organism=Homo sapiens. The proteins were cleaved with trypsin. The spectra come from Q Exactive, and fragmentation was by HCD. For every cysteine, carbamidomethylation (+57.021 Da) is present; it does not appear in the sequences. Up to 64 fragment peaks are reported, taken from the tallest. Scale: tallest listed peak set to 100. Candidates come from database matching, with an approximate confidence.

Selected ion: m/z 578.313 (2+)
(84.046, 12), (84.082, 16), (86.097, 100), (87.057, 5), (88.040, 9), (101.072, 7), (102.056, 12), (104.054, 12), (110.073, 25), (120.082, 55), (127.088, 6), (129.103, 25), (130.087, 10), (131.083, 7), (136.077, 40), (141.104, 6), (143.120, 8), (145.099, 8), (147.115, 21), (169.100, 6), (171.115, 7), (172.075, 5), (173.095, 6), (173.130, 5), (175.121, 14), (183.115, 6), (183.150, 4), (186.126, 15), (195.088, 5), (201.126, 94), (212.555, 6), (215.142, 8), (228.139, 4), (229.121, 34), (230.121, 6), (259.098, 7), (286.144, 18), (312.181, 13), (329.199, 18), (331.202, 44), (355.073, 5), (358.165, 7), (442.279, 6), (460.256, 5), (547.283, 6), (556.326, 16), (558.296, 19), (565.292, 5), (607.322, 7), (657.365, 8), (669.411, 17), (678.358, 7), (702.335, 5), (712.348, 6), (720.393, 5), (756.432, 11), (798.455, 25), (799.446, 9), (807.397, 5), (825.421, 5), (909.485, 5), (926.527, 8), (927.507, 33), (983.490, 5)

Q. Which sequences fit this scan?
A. DLEELNLGPR [secure, 99%]

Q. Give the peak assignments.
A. 84.046 (E-H2O immonium) | 86.097 (L/I immonium) | 87.057 (N immonium) | 88.040 (a_1) | 102.056 (E immonium) | 143.120 (internal-LG-CO) | 171.115 (internal-LG) | 175.121 (y_1) | 201.126 (a_2) | 228.139 (internal-LN) | 229.121 (b_2) | 259.098 (internal-EE) | 329.199 (y_3) | 358.165 (b_3) | 442.279 (y_4) | 556.326 (y_5) | 669.411 (y_6) | 798.455 (y_7) | 909.485 (y_8-H2O) | 927.507 (y_8)

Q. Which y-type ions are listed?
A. y1, y3, y4, y5, y6, y7 and y8.

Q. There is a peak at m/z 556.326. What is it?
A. You are looking at y_5 at m/z 556.326, which corresponds to the last 5 residues (NLGPR), charge 1+.

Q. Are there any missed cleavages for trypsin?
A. None present.